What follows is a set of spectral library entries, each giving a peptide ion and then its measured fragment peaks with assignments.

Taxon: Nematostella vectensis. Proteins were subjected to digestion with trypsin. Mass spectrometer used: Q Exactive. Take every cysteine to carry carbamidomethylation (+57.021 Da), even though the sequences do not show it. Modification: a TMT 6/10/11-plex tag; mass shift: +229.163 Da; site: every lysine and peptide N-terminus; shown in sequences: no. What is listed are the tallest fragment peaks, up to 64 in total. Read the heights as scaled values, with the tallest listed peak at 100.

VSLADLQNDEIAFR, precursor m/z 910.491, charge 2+
101.071 6 imm(Q)
102.055 7 imm(E)
104.053 5
110.071 23
112.087 9 imm(R-NH3)
120.081 28 imm(F)
136.075 17
140.047 32
158.092 10 y1-NH3
164.047 7
168.065 9
174.054 5
175.118 50 y1
175.156 5
176.159 21
188.159 11
230.169 100 tag ion
242.149 7 internal-LQ
248.181 11
287.190 5
301.242 26 a1
305.161 7 y2-NH3
307.105 8
312.177 9
329.238 37 b1
345.196 7
355.194 7
372.280 5
376.275 30
386.259 7
390.713 5
416.269 22 b2
444.266 7
473.328 5
489.361 5
490.260 9
506.310 14 y4
529.301 9
529.354 10 b3
539.340 5
554.284 5
591.331 5
600.391 11 b4
635.350 33 y5
638.553 5
715.416 36 b5
744.454 6
828.502 12 b6
864.416 5 y7
877.461 5
956.556 7 b7
1105.561 42 y9
1185.627 11 b9
1220.584 9 y10
1291.627 16 y11
1314.662 10 b10
1404.708 12 y12
1491.738 32 y13
1589.720 5
1590.800 8
1644.823 12
1661.849 13
1662.842 51
1801.964 9
Probability: 99%

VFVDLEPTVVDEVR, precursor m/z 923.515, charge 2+
102.055 6 imm(E)
110.071 11
112.087 4 imm(R-NH3)
116.070 3
120.080 7 imm(F)
136.075 4
140.046 6
141.138 3
158.092 8 y1-NH3
171.112 5 internal-PT-CO
175.118 41 y1
176.159 14
181.096 9 internal-PT-H2O
188.159 10
199.107 8 internal-PT
201.123 4 internal-TV
229.117 5 internal-DL
230.169 100 tag ion
245.076 4 internal-DE
245.180 8
257.160 8 y2-NH3
274.186 42 y2
280.164 5 internal-PTV-H2O
298.175 5 internal-PTV
301.242 49 a1
329.237 61 b1
344.144 3 internal-VDE
376.274 10
403.228 50 y3
433.295 5
447.311 4
448.310 10 a2
476.305 39 b2
518.255 5 y4
544.327 8
547.376 6 a3
575.372 17 b3
587.334 3
617.325 4 y5
690.398 54 b4
803.482 11 b5
815.479 4
839.437 7
901.994 4
904.527 4 a6
930.444 7
932.526 35 b6
1023.533 5
1043.532 6 y9
1112.605 3 b8-H2O
1130.619 4 b8
1156.617 28 y10
1271.645 12 y11
1370.709 6 y12
1371.711 15
1389.696 6
1444.794 5
1488.770 6
1517.777 14 y13
1518.782 37
1617.847 8
1671.856 7
1688.885 26
1827.973 30
Probability: 99%